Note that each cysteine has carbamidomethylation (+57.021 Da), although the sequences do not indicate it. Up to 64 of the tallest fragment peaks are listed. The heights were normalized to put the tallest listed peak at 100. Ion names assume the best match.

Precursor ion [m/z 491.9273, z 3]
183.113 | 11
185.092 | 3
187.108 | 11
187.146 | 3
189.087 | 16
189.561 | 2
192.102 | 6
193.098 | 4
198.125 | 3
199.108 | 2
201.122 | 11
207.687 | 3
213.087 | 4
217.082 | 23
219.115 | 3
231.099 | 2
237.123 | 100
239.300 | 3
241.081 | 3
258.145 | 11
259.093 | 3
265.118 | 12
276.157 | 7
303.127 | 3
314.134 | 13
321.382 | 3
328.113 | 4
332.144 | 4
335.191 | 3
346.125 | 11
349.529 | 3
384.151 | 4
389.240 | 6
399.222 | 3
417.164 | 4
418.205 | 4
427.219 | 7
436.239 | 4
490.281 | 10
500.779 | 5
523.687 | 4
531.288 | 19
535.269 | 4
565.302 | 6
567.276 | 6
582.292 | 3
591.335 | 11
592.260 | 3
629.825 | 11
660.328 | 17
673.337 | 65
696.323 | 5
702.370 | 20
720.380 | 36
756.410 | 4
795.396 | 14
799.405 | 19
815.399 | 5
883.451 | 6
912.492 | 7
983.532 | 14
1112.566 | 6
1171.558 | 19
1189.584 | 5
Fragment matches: 673.34 y(11)^2 | 799.41 y(6)-NH3 | 531.29 y(4) | 660.33 y(5) | 983.53 y(8)-NH3 | 346.13 internal SEE | 629.83 y(10)^2 | 912.49 y(7)-NH3 | 565.30 y(9)^2 | 1112.57 y(9)-NH3 | 500.78 y(8)^2 | 328.11 internal SEE-H2O | 418.21 y(3) | 417.16 internal SEEA | 198.13 b(2)-H2O | 199.11 b(2)-NH3
Leading candidate: KSEEALRELQDR
Assignment confidence: confident
Modified residues: none | Molecular formula: C60H104N20O23 | Calculated mass: 1472.7583 Da | Intensity explained: 30% | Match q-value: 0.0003 | Organism: Leishmania mexicana

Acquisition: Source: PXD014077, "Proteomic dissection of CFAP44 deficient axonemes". Taxon: Leishmania mexicana MHOM/GT/2001/U1103. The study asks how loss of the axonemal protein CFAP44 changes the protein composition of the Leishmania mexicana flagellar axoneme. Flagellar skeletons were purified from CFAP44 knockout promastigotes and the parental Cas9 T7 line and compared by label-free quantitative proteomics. Sample conditions: strain: MHOM/GT/2001/U1103 Cas9 T7; material: flagellar skeletons (axonemes) of promastigotes; genotype: parental (Cas9 T7); extract: detergent- and salt-insoluble flagellar skeleton fraction. Peptides were produced with trypsin as the protease. Precursors were fragmented using HCD; instrument: Q Exactive.